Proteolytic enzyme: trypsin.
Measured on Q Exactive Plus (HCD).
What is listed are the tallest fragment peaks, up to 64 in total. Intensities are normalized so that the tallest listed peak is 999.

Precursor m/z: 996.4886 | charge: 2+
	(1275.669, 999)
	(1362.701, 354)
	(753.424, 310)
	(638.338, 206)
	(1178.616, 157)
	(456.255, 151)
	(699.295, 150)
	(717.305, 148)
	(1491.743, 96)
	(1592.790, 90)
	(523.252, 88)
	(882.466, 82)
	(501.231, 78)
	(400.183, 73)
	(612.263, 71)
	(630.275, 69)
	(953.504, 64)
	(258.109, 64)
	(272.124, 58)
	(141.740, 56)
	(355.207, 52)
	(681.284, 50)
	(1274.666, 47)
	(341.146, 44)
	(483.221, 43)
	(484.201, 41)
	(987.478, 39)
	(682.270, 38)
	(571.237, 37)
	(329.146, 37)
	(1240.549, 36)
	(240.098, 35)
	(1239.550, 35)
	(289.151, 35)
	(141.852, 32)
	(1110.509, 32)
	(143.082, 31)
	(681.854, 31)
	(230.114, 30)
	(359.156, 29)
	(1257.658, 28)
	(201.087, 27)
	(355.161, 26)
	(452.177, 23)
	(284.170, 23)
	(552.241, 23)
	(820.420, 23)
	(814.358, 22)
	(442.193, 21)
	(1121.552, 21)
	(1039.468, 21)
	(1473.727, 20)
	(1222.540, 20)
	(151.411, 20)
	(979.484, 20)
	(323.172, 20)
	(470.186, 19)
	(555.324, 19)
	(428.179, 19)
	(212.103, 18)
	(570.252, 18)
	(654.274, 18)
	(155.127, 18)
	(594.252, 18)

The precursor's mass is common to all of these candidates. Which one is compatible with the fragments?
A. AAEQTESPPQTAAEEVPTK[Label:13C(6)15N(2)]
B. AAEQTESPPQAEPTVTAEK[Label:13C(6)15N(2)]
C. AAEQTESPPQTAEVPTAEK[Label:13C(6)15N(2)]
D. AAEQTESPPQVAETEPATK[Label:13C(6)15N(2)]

B; AAEQTESPPQAEPTVTAEK[Label:13C(6)15N(2)]. The counts of b and y ions that match are 17 for A, 25 for B, 20 for C and 17 for D.

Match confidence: 99%
Interpreted peaks: b2 (143.082) | y1 (155.127) | int. AE (201.087) | int. QT-H2O (212.103) | int. QT (230.114) | int. EQ-H2O (240.098) | int. EQ (258.109) | b3 (272.124) | y2 (284.170) | int. PPQ (323.172) | int. AEQ (329.146) | int. EQT-H2O (341.146) | y3 (355.207) | int. EQT (359.156) | b4 (400.183) | y4 (456.255) | b5-H2O (483.221) | b5-NH3 (484.201) | b5 (501.231) | int. PPQAE (523.252) | y5 (555.324) | b6-H2O (612.263) | b6 (630.275) | y12++ (638.338) | y13++ (681.854) | b7-H2O (699.295) | b7 (717.305) | y7 (753.424) | b8 (814.358) | y8 (882.466) | y9 (953.504) | precursor-H2O++ (987.478) | b10 (1039.468) | b11 (1110.509) | y11 (1178.616) | b12 (1239.550) | b12 isotope (1240.549) | y12-H2O (1257.658) | y12 (1275.669) | y13 (1362.701) | y14-H2O (1473.727) | y14 (1491.743) | y15 (1592.790)